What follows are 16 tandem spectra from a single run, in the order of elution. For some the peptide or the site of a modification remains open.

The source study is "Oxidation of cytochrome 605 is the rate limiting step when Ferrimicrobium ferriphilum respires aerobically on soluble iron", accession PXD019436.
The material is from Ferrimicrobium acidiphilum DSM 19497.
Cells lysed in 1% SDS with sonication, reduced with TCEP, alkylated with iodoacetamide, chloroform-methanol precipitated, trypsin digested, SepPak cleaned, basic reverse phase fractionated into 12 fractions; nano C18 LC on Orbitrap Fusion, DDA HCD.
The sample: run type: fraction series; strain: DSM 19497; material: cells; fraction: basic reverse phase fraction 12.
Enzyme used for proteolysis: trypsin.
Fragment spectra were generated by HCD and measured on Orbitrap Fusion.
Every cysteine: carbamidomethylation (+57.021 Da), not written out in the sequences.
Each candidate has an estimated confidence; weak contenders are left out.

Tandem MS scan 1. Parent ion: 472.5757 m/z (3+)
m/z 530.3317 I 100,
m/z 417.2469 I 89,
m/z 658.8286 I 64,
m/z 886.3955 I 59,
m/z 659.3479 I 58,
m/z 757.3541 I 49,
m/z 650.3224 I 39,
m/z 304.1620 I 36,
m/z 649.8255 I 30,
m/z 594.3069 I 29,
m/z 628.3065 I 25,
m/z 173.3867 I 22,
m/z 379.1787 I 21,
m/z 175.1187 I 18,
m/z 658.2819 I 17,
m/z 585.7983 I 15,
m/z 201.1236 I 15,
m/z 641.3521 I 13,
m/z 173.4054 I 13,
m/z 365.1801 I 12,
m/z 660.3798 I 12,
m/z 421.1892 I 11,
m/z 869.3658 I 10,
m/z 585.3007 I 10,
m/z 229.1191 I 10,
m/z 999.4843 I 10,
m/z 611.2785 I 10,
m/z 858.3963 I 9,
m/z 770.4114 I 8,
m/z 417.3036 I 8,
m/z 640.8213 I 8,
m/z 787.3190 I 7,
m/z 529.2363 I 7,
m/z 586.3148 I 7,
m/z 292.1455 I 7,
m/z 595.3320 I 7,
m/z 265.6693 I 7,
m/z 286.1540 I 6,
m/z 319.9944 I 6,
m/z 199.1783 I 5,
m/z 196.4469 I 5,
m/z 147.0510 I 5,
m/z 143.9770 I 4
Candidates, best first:
#1 VERENEELLER [confident, 99%]
Modifications: none
Chemical formula: C58H98N18O23
Mass error: +0.0 ppm
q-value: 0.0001
Protein: N-glycosyltransferase (FEAC_09540, A0A0D8FY92)
Neutral mass: 1414.705 Da
Assignments: 530.33 y4, 417.25 y3, 658.83 y10^2+, 886.40 b7, 757.35 b6, 650.32 y10-18^2+ M+1, 304.16 y2, 649.83 y10-18^2+, 594.31 y9^2+, 628.31 b5, 379.18 b6^2+, 175.12 y1, 585.80 y9-17^2+, 201.12 a2, 869.37 b7-17, 585.30 y9-18^2+, 229.12 b2, 999.48 b8, 611.28 b5-17, 858.40 a7, 770.41 y6-18, 529.24 internal EREN, 265.67 y4^2+, 286.15 y2-18

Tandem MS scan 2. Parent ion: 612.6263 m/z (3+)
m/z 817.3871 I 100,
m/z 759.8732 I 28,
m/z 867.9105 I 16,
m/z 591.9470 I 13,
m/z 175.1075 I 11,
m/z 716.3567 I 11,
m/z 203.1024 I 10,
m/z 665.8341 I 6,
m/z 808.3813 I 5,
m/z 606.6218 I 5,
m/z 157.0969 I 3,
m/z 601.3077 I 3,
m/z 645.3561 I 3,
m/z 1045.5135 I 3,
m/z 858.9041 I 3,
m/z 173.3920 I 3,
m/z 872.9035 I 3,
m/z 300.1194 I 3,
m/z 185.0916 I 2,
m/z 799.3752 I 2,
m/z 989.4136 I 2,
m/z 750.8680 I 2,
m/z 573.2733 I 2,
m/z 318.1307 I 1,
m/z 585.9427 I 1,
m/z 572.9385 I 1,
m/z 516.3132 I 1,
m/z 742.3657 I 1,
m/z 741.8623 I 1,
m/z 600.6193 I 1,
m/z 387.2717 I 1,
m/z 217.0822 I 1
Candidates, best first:
#1 TTDSTERPSTDEEVLR [confident, 99%]
Modifications: none
Chemical formula: C73H122N22O33
Mass error: +1.4 ppm
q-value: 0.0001
Protein: Sensory transduction protein RegX3 (regX32, A0A0D8FTM8)
Neutral mass: 1834.857 Da
Assignments: 817.39 y14^2+, 759.87 y13^2+, 867.91 y15^2+, 175.11 a2, 716.36 y12^2+, 203.10 b2, 665.83 y11^2+, 808.38 y14-18^2+, 606.62 prec-18^3+, 601.31 y10^2+, 645.36 y5, 1045.51 y9, 858.90 y15-18^2+, 300.12 b3-18, 185.09 b2-18, 750.87 y13-18^2+, 318.13 b3, 516.31 y4, 742.37 y6-18, 387.27 y3, 217.08 internal TD

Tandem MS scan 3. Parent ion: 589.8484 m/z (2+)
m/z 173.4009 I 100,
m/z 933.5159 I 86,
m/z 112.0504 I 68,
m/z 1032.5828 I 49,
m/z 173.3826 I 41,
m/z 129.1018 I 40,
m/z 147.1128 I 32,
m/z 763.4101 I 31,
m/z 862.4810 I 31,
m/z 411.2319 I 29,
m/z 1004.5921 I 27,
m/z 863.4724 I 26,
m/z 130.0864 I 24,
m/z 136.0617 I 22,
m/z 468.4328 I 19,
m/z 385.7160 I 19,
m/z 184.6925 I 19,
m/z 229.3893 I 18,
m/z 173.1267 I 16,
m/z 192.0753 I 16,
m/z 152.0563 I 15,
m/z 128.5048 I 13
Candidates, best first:
#1 IRGTFTSVAVK [probable, 90%]
Modifications: none
Chemical formula: C53H91N15O15
Mass error: +0.3 ppm
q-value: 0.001
Protein: Chaperonin GroEL (groEL2, A0A0D8FX83)
Neutral mass: 1177.682 Da
Assignments: 933.52 b9, 1032.58 b10, 129.10 y1-18, 147.11 y1, 763.41 b7, 862.48 b8, 411.23 b4-17, 1004.59 a10, 130.09 y1-17

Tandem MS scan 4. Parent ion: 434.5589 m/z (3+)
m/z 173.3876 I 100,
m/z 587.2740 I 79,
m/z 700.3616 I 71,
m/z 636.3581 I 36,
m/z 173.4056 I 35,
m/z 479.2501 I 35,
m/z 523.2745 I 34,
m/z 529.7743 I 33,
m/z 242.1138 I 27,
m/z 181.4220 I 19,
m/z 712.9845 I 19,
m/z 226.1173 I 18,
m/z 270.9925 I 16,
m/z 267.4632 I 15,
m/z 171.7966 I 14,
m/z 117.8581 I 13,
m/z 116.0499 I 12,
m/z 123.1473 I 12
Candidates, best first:
#1 GSVTSAVLGM(ox)AHR [probable, 90%]
Modifications: oxidation on M10
Chemical formula: C53H92N18O18S
Mass error: -0.7 ppm
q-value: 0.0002
Protein: Multifunctional 2-oxoglutarate metabolism enzyme (kgd, A0A0D8FS52)
Neutral mass: 1300.655 Da
Assignments: 587.27 y5, 700.36 y6, 636.36 y6-64, 479.25 y9^2+, 523.27 y5-64, 529.77 y10^2+, 226.12 b3-18

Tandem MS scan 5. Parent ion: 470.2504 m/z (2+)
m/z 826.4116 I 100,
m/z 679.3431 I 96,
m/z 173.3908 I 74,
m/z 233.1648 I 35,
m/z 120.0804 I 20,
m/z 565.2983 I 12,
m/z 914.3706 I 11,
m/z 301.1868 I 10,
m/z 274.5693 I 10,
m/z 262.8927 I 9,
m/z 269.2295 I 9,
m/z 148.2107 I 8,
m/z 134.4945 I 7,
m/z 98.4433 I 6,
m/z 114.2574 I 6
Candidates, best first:
#1 IFNTYGPK [confident, 99%]
Modifications: none
Chemical formula: C45H66N10O12
Mass error: +0.1 ppm
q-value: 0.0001
Protein: dTDP-glucose 4,6-dehydratase 2 (rffG2, A0A0D8FWY1)
Neutral mass: 938.486 Da
Assignments: 826.41 y7, 679.34 y6, 233.16 a2, 120.08 immonium F, 565.30 y5, 301.19 y3

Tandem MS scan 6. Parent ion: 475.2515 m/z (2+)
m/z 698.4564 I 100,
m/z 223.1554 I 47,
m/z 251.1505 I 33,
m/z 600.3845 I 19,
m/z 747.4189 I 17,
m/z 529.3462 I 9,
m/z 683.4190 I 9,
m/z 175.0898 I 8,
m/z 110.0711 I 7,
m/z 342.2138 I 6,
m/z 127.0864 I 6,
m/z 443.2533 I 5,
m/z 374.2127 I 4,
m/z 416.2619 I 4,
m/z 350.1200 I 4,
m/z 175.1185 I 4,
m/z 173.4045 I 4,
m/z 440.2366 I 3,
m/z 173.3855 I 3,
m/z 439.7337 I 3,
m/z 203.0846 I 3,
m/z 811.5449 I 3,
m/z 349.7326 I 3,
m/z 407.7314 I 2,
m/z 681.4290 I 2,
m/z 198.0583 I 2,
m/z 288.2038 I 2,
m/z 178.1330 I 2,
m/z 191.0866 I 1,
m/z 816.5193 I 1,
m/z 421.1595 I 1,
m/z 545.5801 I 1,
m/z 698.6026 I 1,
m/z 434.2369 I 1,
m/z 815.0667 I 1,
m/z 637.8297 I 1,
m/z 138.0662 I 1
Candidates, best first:
#1 AMM(ox)ALQLR [confident, 99%]
Modifications: oxidation on M3
Chemical formula: C39H72N12O11S2
Mass error: -0.0 ppm
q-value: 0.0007
Protein: Carboxymethylenebutenolidase (clcD1, A0A0D8FWP9)
Neutral mass: 948.488 Da
Assignments: 600.38 y5, 747.42 y6, 529.35 y4, 683.42 y6-64, 175.09 a2, 342.21 y6-64^2+, 443.25 prec-64^2+, 374.21 y6^2+, 416.26 y3, 350.12 b3, 175.12 y1, 440.24 y7^2+ M+1, 439.73 y7^2+, 203.08 b2, 407.73 y7-64^2+, 288.20 y2, 421.16 b4

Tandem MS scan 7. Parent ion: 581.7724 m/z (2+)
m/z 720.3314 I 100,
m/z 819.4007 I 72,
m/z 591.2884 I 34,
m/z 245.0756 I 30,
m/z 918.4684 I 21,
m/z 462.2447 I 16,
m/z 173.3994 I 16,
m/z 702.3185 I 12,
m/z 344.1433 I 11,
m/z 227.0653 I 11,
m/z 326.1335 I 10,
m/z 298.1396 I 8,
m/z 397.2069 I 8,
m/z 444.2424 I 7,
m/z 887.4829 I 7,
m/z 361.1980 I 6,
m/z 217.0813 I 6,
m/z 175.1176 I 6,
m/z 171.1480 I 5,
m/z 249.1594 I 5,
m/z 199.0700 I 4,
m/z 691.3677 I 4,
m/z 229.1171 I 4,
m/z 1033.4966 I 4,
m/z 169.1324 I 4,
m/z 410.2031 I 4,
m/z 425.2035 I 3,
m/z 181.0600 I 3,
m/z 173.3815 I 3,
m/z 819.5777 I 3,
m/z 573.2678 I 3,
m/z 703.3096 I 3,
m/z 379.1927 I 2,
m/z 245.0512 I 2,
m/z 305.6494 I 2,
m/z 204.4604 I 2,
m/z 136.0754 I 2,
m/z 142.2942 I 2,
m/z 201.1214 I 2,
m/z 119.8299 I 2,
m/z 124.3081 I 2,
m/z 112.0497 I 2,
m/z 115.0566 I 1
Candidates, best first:
#1 EDVVEETWR [confident, 99%]
Modifications: none
Chemical formula: C50H75N13O19
Mass error: +0.0 ppm
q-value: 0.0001
Protein: Glucose-6-phosphate 1-dehydrogenase (zwf2, A0A0D8FTF9)
Neutral mass: 1161.530 Da
Assignments: 720.33 y5, 819.40 y6, 591.29 y4, 245.08 b2, 918.47 y7, 462.24 y3, 702.32 y5-18, 344.14 b3, 227.07 b2-18, 326.13 b3-18, 361.20 y2, 217.08 a2, 175.12 y1, 229.12 internal VE, 1033.50 y8, 410.20 y6^2+, 425.20 b4-18, 703.31 y5-17, 201.12 internal VE-28

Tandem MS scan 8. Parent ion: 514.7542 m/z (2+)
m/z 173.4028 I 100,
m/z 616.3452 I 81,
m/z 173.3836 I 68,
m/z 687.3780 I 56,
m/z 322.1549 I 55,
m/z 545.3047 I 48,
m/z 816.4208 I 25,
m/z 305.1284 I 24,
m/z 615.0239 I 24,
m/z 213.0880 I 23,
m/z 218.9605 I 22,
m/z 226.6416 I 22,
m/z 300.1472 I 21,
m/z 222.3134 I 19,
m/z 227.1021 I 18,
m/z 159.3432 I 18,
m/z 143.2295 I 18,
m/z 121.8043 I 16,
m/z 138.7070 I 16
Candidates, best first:
#1 DPEAAVEAAR [probable, 90%]
Modifications: none
Chemical formula: C42H69N13O17
Mass error: +0.4 ppm
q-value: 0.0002
Protein: Succinate--CoA ligase [ADP-forming] subunit beta (sucC, A0A0D8FTE7)
Neutral mass: 1027.494 Da
Assignments: 616.35 y6, 687.38 y7, 545.30 y5, 816.42 y8, 213.09 b2

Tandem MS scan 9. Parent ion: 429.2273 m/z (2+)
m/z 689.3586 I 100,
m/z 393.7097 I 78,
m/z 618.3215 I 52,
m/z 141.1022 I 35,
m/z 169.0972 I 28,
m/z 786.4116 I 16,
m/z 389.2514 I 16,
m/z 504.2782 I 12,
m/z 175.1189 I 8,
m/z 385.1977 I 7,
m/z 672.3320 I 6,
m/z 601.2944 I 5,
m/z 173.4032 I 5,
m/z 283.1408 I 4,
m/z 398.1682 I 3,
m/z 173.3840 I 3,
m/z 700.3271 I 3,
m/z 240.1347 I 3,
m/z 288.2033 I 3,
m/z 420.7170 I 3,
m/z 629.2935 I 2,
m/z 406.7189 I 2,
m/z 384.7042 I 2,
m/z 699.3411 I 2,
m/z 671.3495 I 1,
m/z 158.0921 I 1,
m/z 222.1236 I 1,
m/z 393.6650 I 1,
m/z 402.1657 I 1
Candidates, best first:
#1 APANDTIR [confident, 99%]
Modifications: none
Chemical formula: C35H60N12O13
Mass error: -0.3 ppm
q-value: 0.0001
Protein: Phage tail sheath protein (FEAC_28460, A0A0D8FR14)
Neutral mass: 856.440 Da
Assignments: 689.36 y6, 393.71 y7^2+, 618.32 y5, 141.10 a2, 169.10 b2, 786.41 y7, 389.25 y3, 504.28 y4, 175.12 y1, 385.20 y7-17^2+, 672.33 y6-17, 601.29 y5-17, 283.14 internal PAN, 398.17 internal PAND, 240.13 b3, 288.20 y2, 420.72 prec-17^2+, 384.70 y7-18^2+, 671.35 y6-18, 158.09 y1-17, 222.12 b3-18, 402.17 internal ANDT

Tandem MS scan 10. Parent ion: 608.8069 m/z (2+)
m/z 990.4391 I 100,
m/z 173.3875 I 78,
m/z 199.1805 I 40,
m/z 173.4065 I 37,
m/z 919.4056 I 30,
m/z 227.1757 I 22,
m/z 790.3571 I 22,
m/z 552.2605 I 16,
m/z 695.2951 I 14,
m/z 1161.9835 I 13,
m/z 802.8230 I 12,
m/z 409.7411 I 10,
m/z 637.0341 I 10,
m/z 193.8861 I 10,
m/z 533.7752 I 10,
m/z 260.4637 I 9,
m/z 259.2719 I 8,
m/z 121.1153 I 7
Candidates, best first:
#1 LLAEEEDIER [probable, 90%]
Modifications: none
Chemical formula: C51H85N13O21
Mass error: +0.8 ppm
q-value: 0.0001
Protein: Small ribosomal subunit protein uS3 (rpsC, A0A0D8FWT4)
Neutral mass: 1215.599 Da
Assignments: 990.44 y8, 199.18 a2, 919.41 y7, 227.18 b2, 790.36 y6, 552.26 y9^2+

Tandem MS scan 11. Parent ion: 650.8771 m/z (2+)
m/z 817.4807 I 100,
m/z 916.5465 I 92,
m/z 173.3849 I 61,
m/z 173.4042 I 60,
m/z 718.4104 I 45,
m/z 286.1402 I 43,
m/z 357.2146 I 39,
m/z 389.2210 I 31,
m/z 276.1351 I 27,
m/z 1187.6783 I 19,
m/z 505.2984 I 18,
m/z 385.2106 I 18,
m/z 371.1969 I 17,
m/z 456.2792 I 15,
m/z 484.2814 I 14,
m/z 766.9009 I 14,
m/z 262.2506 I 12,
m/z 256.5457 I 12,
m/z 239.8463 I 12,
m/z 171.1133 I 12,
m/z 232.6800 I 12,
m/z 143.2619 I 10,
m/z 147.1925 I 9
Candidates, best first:
#1 LGDVVVNVSGLTK [confident, 99%]
Modifications: none
Chemical formula: C57H101N15O19
Mass error: -0.1 ppm
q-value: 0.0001
Protein: Energy-dependent translational throttle protein EttA (ettA, A0A0D8FU70)
Neutral mass: 1299.740 Da
Assignments: 817.48 y8, 916.55 y9, 718.41 y7, 286.14 b3, 357.21 a4, 1187.68 y12, 505.30 y5, 385.21 b4, 456.28 a5, 484.28 b5, 171.11 b2

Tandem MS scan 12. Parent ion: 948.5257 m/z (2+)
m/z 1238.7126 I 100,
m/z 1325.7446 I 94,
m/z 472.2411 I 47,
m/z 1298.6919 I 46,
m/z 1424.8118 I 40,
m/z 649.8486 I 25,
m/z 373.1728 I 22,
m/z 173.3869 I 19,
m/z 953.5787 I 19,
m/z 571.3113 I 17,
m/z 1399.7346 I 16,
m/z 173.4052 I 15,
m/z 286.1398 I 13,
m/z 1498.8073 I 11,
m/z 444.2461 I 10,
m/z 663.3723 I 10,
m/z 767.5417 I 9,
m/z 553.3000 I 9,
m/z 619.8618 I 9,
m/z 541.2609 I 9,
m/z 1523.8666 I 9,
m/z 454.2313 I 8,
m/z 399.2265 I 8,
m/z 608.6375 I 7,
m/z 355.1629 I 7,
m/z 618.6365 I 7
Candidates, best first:
#1 SGVEVVSPTSPLGQALVGAK [probable, 90%]
Modifications: none
Chemical formula: C83H142N22O28
Mass error: +0.2 ppm
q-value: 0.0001
Protein: Transcription elongation factor GreA (greA, A0A0D8FW35)
Neutral mass: 1895.037 Da
Assignments: 1238.71 y13, 1325.74 y14, 472.24 b5, 1424.81 y15, 373.17 b4, 953.58 y10, 571.31 b6, 286.14 internal GVE, 444.25 a5, 663.37 y14^2+, 553.30 b6-18, 619.86 y13^2+, 454.23 b5-18, 399.23 internal TSPL, 355.16 b4-18

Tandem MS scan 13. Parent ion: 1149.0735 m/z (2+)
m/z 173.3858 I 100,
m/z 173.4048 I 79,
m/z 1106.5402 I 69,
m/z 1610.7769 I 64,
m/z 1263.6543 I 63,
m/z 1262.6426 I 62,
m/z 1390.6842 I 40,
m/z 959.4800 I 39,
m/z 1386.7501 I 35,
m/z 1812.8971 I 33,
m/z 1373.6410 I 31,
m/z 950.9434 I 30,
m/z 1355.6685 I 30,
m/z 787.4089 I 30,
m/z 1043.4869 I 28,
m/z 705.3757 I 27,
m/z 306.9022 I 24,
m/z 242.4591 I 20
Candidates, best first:
#1 VLGQSTTGYQGVFTASDLSTHK [probable, 90%]
Modifications: none
Chemical formula: C100H157N27O35
Mass error: -0.5 ppm
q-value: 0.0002
Protein: Lipoprotein (FEAC_11280, A0A0D8FV87)
Neutral mass: 2296.132 Da
Assignments: 1106.54 y10, 1610.78 y15, 1263.65 y12 M+1, 1262.64 y12, 1390.68 y13, 959.48 y9, 1812.90 y17, 787.41 y7

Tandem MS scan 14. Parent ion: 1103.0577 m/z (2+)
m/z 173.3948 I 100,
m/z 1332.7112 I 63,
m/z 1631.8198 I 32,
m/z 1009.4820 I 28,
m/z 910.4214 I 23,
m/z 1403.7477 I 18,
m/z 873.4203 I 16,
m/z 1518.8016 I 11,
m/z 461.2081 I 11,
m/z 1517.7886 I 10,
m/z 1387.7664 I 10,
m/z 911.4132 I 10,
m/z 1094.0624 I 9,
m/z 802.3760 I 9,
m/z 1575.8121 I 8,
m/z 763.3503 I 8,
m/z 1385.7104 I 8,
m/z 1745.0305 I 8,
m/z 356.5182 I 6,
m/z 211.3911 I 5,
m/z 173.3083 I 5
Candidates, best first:
#1 LSMELGGNAPLIVFSDADLDK [probable, 90%]
Modifications: none
Chemical formula: C97H157N23O33S
Mass error: -1.2 ppm
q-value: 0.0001
Protein: Succinate-semialdehyde dehydrogenase [NADP(+)] GabD (gabD2, A0A0D8FTL2)
Neutral mass: 2204.101 Da
Assignments: 1332.71 y12, 1631.82 y16, 1009.48 y9, 910.42 y8, 1403.75 y13, 873.42 b9, 1518.80 y14 M+1, 461.21 b4, 1517.79 y14, 1094.06 prec-18^2+, 802.38 b8, 763.35 y7

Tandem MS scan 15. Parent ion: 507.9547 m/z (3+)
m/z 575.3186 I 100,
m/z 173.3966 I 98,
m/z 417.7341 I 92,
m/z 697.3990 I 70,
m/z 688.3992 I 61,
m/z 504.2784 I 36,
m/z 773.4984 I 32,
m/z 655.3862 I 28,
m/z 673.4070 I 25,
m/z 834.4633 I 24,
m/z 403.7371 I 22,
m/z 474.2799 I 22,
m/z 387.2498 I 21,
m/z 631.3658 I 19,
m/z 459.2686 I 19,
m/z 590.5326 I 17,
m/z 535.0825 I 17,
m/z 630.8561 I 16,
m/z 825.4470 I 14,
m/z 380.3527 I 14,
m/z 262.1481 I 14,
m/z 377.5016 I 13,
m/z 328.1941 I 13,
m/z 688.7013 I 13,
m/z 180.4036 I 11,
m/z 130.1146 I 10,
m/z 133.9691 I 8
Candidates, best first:
#1 LRGEGIAHIALESR [probable, 90%]
Modifications: none
Chemical formula: C65H112N22O20
Mass error: -0.0 ppm
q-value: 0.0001
Protein: non-specific serine/threonine protein kinase (spk1, A0A0D8FWM5)
Neutral mass: 1520.842 Da
Assignments: 575.32 y5, 417.73 b8^2+, 697.40 b7, 688.40 y6, 504.28 y4, 834.46 b8, 474.28 b9^2+, 630.86 b12^2+, 825.45 y7, 262.15 y2

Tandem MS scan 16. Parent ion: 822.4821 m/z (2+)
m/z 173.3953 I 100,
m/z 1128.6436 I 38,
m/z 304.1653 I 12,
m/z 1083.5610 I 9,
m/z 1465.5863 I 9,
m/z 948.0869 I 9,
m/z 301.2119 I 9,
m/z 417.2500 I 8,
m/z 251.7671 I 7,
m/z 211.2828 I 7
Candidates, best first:
#1 FGVIVPVMALAGSLAAK [possible, 60%]
Neutral mass: 1642.950 Da
Assignments: 1128.64 y12, 304.17 b3, 417.25 b4